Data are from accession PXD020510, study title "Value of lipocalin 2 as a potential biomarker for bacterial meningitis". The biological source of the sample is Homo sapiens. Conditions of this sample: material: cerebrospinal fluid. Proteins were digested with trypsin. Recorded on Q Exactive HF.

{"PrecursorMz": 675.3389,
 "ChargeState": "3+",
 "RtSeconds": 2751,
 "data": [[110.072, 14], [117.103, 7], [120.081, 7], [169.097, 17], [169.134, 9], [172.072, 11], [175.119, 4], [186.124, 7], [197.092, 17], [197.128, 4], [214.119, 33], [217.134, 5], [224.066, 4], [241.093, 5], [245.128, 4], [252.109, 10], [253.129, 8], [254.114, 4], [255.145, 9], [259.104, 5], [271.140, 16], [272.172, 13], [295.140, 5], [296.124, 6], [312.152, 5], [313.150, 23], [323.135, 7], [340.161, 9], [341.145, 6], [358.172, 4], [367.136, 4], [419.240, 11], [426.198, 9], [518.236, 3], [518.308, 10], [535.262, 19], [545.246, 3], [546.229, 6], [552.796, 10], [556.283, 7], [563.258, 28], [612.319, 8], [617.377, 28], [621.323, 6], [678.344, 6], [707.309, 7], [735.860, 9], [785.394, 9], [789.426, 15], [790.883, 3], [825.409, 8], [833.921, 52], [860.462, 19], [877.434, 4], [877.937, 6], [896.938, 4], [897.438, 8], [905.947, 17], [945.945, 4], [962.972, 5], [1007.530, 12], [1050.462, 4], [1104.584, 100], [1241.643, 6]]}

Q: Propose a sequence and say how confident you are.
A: VNGSPVDNHPFAGDVVFPR
Est. probability: 99%

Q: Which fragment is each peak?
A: 1104.58 -> y10, 833.92 -> y15^2+, 214.12 -> b2, 563.26 -> int PVDNH, 617.38 -> y5, 860.46 -> y8, 905.95 -> y17^2+, 197.09 -> b2-NH3, 271.14 -> b3, 789.43 -> y7, 110.07 -> H immonium, 272.17 -> y2, 1007.53 -> y9, 172.07 -> int NG, 419.24 -> y3, 552.80 -> y10^2+, 518.31 -> y4, 252.11 -> int NH, 340.16 -> b4-H2O, 255.15 -> y2-NH3, 169.13 -> int PV-CO, 785.39 -> y14^2+, 426.20 -> int PVDN, 735.86 -> y13^2+, 253.13 -> b3-H2O, 897.44 -> y17-NH3^2+, 612.32 -> y11-H2O^2+, 825.41 -> y15-NH3^2+, 120.08 -> F immonium, 186.12 -> a2, 341.15 -> b4-NH3, 621.32 -> y11^2+, 877.94 -> y16^2+ isotope, 678.34 -> y12^2+, 1241.64 -> y11, 962.97 -> y18^2+, 217.13 -> int PF-CO, 259.10 -> int NGS, 241.09 -> int NGS-H2O, 877.43 -> y16^2+, 367.14 -> int DNH, 896.94 -> y17-H2O^2+, 358.17 -> b4, 175.12 -> y1, 254.11 -> b3-NH3, 197.13 -> int PV, 245.13 -> int PF